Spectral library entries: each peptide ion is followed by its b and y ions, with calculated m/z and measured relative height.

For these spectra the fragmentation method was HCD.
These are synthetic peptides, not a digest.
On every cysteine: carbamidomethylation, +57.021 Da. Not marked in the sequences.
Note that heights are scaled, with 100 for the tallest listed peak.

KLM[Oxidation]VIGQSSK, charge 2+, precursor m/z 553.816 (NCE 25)
147.113 74 <y1>
234.145 37 <y2>
242.186 30 <b2>
301.191 15 <b5++>
310.174 12 <y6++>
321.177 26 <y3>
389.222 15 <b3>
488.290 21 <b4>
489.768 38 <y9++>
506.257 91 <y5>
601.374 43 <b5>
619.341 47 <y6>
718.409 59 <y7>
786.454 24 <b7>
865.445 94 <y8>
873.486 29 <b8>
960.518 35 <b9>
978.529 100 <y9>

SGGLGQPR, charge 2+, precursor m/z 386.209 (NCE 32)
145.061 24 <b2>
175.119 33 <y1>
202.082 23 <b3>
272.172 22 <y2>
400.230 8 <y3>
457.252 100 <y4>
570.336 16 <y5>
627.357 36 <y6>
684.379 23 <y7>

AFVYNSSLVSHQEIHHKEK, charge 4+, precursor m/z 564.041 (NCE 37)
147.113 46 <y1>
219.113 100 <b2>
276.155 26 <y2>
318.181 16 <b3>
404.250 25 <y3>
541.309 37 <y4>
593.310 19 <y9++>
617.304 7 <b16+++>
636.826 45 <y10++>
678.368 35 <y5>
686.360 30 <y11++>
742.902 17 <y12++>
786.418 30 <y13++>
791.452 10 <y6>
829.934 42 <y14++>
886.956 29 <y15++>
920.495 17 <y7>
968.487 18 <y16++>
1048.553 17 <y8>
1185.612 13 <y9>
1272.644 33 <y10>
1371.713 14 <y11>

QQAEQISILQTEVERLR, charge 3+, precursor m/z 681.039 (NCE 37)
175.119 30 <y1>
222.656 6 <y3++>
257.124 9 <b2>
288.203 8 <y2>
328.162 4 <b3>
336.711 7 <y5++>
401.233 1 <y6++>
444.304 13 <y3>
451.756 6 <y7++>
457.204 3 <b4>
515.786 10 <y8++>
572.328 31 <y9++>
573.347 7 <y4>
628.870 14 <y10++>
672.386 100 <y11++>
728.928 52 <y12++>
792.957 41 <y13++>
801.458 4 <y6>
857.478 28 <y14++>
892.997 61 <y15++>
902.505 9 <y7>
934.000 1 <b16++>
957.026 3 <y16++>
1030.564 7 <y8>
1143.648 7 <y9>
1256.732 2 <y10>
1343.764 3 <y11>
1456.848 1 <y12>

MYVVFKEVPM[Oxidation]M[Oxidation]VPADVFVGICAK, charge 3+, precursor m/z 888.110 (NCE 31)
147.113 9 <y1>
295.111 59 <b2>
378.181 18 <y3>
394.180 32 <b3>
493.248 10 <b4>
548.286 31 <y5>
588.808 22 <y11++>
620.809 12 <b10++>
640.316 4 <b5>
647.354 16 <y6>
794.423 26 <y7>
833.904 17 <y15++>
893.491 17 <y8>
897.454 20 <b7>
996.522 46 <b8>
1008.518 13 <y9>
1079.555 10 <y10>
1176.608 100 <y11>
1240.610 12 <b10>
1422.712 7 <y13>
1666.800 7 <y15>

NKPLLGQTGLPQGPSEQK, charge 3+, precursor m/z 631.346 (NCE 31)
147.113 14 <y1>
243.145 9 <b2>
275.171 6 <y2>
376.227 2 <b7++>
404.214 1 <y3>
426.751 2 <b8++>
435.719 95 <y8++>
453.282 2 <b4>
455.261 5 <b9++>
492.261 4 <y9++>
566.366 6 <b5>
588.299 10 <y5>
645.320 36 <y6>
751.446 6 <b7>
773.379 9 <y7>
825.446 3 <y16++>
870.432 100 <y8>
909.515 26 <b9>
983.516 2 <y9>
1022.599 18 <b10>
1040.537 7 <y10>
1141.585 3 <y11>

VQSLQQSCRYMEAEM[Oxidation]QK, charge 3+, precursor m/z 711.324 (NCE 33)
147.113 11 <y1>
228.134 63 <b2>
275.171 12 <y2>
315.166 20 <b3>
422.207 18 <y3>
551.249 7 <y4>
622.286 13 <y5>
681.286 2 <y10++>
724.802 21 <y11++>
751.329 9 <y6>
788.831 24 <y12++>
852.861 26 <y13++>
882.370 5 <y7>
909.403 22 <y14++>
952.919 100 <y15++>
1016.948 9 <y16++>
1045.433 2 <y8>

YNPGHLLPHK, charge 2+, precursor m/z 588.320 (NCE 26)
147.113 8 <y1>
278.114 27 <b2>
284.172 3 <y2>
372.729 5 <y6++>
381.224 21 <y3>
401.240 2 <y7++>
432.188 1 <b4>
449.767 100 <y8++>
494.309 6 <y4>
506.788 12 <y9++>
515.267 5 <b9++>
569.247 2 <b5>
607.393 5 <y5>
682.331 5 <b6>
744.452 5 <y6>
795.415 15 <b7>
801.473 4 <y7>
892.468 1 <b8>
898.526 50 <y8>
1029.526 4 <b9>

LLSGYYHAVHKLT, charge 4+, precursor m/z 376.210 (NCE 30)
120.066 42 <y1>
227.175 36 <b2>
233.150 47 <y2>
249.655 6 <y4++>
323.515 6 <y8+++>
334.708 28 <y6++>
361.245 77 <y3>
377.870 8 <y9+++>
396.877 7 <y10+++>
403.238 99 <y7++>
425.888 6 <y11+++>
484.769 70 <y8++>
498.303 57 <y4>
566.301 32 <y9++>
594.812 87 <y10++>
597.372 25 <y5>
638.328 75 <y11++>
668.409 100 <y6>
805.468 45 <y7>
968.531 14 <y8>

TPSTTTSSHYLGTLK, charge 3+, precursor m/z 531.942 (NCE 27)
147.113 12 <y1>
199.108 27 <b2>
260.197 3 <y2>
286.140 4 <b3>
387.187 1 <b4>
416.240 7 <y7++>
418.266 6 <y4>
450.707 5 <b9++>
459.756 4 <y8++>
488.235 1 <b5>
503.272 5 <y9++>
531.350 6 <y5>
553.796 9 <y10++>
589.283 1 <b6>
604.320 26 <y11++>
654.843 23 <y12++>
694.413 15 <y6>
698.359 100 <y13++>
746.886 24 <y14++>
831.472 3 <y7>
918.504 4 <y8>
1005.536 5 <y9>
1106.584 2 <y10>
1207.632 2 <y11>

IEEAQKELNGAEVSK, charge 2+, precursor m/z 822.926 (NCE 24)
147.113 10 <y1>
234.145 40 <y2>
243.134 20 <b2>
333.213 22 <y3>
372.177 16 <b3>
443.214 12 <b4>
462.256 11 <y4>
533.293 4 <y5>
571.272 20 <b5>
590.314 23 <y6>
601.822 3 <y11++>
637.341 32 <y12++>
656.823 23 <b12++>
699.367 15 <b6>
701.862 100 <y13++>
704.357 27 <y7>
706.357 8 <b13++>
749.873 13 <b14++>
766.384 23 <y14++>
817.441 31 <y8>
828.410 23 <b7>
941.494 18 <b8>
946.484 50 <y9>
1055.537 12 <b9>
1074.579 41 <y10>
1183.595 4 <b11>
1202.638 18 <y11>
1312.638 13 <b12>
1498.738 4 <b14>